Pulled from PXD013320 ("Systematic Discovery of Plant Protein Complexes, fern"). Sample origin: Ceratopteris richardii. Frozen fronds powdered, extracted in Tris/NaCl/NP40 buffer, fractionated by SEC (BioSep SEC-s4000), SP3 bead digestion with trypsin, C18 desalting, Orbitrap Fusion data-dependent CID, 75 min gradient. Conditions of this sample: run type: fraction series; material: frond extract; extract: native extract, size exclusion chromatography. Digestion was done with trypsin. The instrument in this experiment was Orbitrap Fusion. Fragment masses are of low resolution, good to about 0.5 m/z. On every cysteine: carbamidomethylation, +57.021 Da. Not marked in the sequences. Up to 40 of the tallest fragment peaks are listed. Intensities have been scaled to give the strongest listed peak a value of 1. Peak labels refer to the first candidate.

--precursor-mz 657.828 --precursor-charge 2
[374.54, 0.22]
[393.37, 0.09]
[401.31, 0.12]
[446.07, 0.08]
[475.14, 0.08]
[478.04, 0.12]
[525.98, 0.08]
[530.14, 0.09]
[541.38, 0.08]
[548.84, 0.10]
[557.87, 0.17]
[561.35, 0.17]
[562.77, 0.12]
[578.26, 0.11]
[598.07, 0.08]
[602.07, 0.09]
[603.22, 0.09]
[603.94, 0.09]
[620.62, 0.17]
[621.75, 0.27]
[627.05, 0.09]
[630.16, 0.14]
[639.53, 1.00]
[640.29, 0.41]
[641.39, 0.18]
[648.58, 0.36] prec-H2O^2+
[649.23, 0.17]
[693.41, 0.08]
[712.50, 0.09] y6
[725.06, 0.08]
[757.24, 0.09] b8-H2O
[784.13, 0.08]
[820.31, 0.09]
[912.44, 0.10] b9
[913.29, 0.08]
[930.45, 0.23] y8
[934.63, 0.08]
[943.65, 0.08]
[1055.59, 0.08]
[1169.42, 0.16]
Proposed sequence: AAIESMATHQQK (fairly high, 90%)
Modifications: none; Elemental formula: C54H91N17O19S; Backbone bonds with an ion: 3 of 11; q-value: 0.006; Species: Ceratopteris richardii; Neutral mass: 1313.641 Da; Order not shown by the fragments: A1-E4, S5-M6, A7-H9, Q10-K12